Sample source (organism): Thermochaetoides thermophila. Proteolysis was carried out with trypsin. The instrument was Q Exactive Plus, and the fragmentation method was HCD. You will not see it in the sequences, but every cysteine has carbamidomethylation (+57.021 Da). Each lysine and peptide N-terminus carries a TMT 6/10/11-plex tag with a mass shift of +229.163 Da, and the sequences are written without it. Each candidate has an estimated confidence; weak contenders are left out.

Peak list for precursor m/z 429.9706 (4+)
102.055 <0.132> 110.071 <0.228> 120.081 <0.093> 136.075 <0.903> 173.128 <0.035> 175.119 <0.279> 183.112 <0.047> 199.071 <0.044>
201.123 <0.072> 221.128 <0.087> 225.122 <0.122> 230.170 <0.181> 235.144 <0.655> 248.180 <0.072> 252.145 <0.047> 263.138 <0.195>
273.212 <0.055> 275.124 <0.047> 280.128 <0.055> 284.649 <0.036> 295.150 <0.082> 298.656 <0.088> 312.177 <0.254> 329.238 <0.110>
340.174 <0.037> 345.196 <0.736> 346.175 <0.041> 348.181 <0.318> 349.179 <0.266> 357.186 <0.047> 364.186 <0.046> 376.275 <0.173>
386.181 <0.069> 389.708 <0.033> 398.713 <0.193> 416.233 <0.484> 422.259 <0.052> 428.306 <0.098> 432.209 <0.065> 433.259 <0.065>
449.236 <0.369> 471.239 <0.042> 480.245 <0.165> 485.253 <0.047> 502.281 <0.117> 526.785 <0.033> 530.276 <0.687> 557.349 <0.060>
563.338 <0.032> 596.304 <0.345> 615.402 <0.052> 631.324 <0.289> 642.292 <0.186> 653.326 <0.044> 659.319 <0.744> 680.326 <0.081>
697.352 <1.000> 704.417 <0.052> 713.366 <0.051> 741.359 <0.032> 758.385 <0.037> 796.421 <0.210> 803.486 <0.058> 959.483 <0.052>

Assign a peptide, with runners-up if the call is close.
N[Deamidated]ANEVYVTFHHR (99%)

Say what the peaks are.
E immonium 102.055, H immonium 110.071, F immonium 120.081, Y immonium 136.075, internal VT-CO 173.128, y(1) 175.119, internal VT-H2O 183.112, internal VT 201.123, y(3)(2+) 225.122, tag ion 230.170, internal VY-CO 235.144, internal VY 263.138, internal HH 275.124, y(2)-NH3 295.150, y(4)(2+) 298.656, y(2) 312.177, y(5)-H2O(2+) 340.174, b(1) 345.196, internal YVT-H2O 346.175, y(5)(2+) 349.179, internal YVT 364.186, internal TFH 386.181, y(6)-H2O(2+) 389.708, y(6)(2+) 398.713, b(2) 416.233, y(3)-NH3 432.209, y(3) 449.236, y(7)-H2O(2+) 471.239, y(7)(2+) 480.245, internal VTFH 485.253, a(3) 502.281, b(3) 530.276, y(4) 596.304, a(4) 631.324, b(4)-NH3 642.292, b(4) 659.319, y(5)-NH3 680.326, y(5) 697.352, b(5)-NH3 741.359, b(5) 758.385, y(6) 796.421, y(7) 959.483

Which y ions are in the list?
y1, y2, y3, y4, y5, y6 and y7.

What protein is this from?
Glucoamylase (CTHT_0002240, G0RZA2, Chaetomium thermophilum), residues 561 to 572.

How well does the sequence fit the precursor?
-2.9 ppm, based on a calculated m/z of 429.9718.

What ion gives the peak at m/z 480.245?
The peak at m/z 480.245 comes from y(7)(2+), that is, the last 7 residues (YVTFHHR), charge 2+.